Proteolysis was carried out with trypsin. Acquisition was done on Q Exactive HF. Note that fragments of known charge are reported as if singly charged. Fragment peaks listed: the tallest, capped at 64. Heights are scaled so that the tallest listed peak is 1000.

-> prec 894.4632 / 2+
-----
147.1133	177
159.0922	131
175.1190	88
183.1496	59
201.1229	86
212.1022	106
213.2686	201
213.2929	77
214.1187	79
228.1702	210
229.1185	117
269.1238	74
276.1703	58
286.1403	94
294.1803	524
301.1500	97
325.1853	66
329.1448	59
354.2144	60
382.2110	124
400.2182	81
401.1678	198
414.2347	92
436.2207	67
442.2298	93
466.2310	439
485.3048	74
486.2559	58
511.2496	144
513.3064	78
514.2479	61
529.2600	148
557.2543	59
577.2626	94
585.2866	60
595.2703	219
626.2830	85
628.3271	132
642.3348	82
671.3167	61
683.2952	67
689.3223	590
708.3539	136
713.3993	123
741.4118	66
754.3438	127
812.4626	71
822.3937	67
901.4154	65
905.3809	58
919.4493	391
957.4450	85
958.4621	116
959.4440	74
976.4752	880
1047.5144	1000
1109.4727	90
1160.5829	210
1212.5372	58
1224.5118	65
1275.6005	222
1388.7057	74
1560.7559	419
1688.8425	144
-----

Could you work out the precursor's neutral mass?
Neutral mass: 1786.912 Da; formula: (m/z − 1.00728) × 2.

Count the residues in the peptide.
Its length is 17 residues.

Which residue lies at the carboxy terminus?
K, that is, lysine.

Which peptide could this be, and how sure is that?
{"VKGDLDIAGPNLEGDFK": "99%"}

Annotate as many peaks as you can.
y1+ = 147.11, y2+ = 294.18, y4+ = 466.23, y5+ = 595.27, y6+ = 708.35, y7+ = 822.39, y8+ = 919.45, y9+ = 976.48, y10+ = 1047.51, y11+ = 1160.58, y12+ = 1275.60, y13+ = 1388.71, y15+ = 1560.76, y16+ = 1688.84, b2+ = 228.17, b4+ = 400.22, b5+ = 513.31, b6+ = 628.33, b7+ = 741.41, b8+ = 812.46, y2-H2O+ = 276.17, y5-H2O+ = 577.26, y9-H2O+ = 958.46, y9-NH3+ = 959.44, b4-H2O+ = 382.21, a5+ = 485.30, DL-CO internal = 201.12, PN internal = 212.10, DL internal = 229.12, GPN internal = 269.12, GDL internal = 286.14, KGD internal = 301.15, PNL internal = 325.19, GDLD internal = 401.17, KGDL internal = 414.23, PNLEG internal = 511.25

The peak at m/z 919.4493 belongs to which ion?
m/z 919.4493 is assigned as y8+, that is, the last 8 residues (PNLEGDFK), charge 1+.

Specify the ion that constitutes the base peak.
m/z 1047.5144 = y10+; the last 10 residues (AGPNLEGDFK), charge 1+.